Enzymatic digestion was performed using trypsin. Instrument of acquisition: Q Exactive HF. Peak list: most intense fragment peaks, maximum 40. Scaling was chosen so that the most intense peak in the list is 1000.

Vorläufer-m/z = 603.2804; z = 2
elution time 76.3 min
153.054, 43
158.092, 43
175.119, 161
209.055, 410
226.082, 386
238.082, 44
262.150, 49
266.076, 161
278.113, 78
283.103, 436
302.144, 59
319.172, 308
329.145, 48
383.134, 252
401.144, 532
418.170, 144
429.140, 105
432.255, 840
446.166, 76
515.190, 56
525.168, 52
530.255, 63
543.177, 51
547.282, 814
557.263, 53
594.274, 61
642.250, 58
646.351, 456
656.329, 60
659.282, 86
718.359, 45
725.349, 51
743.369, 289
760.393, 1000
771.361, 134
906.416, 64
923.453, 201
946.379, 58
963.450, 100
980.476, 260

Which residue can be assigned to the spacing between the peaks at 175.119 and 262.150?
For a gap of 87.031, the match is serine (S), with residue mass 87.032.

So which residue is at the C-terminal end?
Arginine, i.e. R.

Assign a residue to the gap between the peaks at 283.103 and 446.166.
The separation is 163.063, consistent with tyrosine (Y) at residue mass 163.063.

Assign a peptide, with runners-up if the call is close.
(-17.03)-QNGYNVDLGSR
Match confidence: secure

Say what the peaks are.
158.092 is y1-NH3+, 175.119 is y1+, 209.055 is b2-NH3+, 226.082 is b2+, 262.150 is y2+, 266.076 is b3-NH3+, 278.113 is int. YN, 283.103 is b3+, 302.144 is y3-NH3+, 319.172 is y3+, 329.145 is int. NVD, 418.170 is a4+, 429.140 is b4-NH3+, 432.255 is y4+, 446.166 is b4+, 530.255 is y5-NH3+, 543.177 is b5-NH3+, 547.282 is y5+, 594.274 is precursor-H2O++, 642.250 is b6-NH3+, 646.351 is y6+, 659.282 is b6+, 743.369 is y7-NH3+, 760.393 is y7+, 923.453 is y8+, 963.450 is y9-NH3+, 980.476 is y9+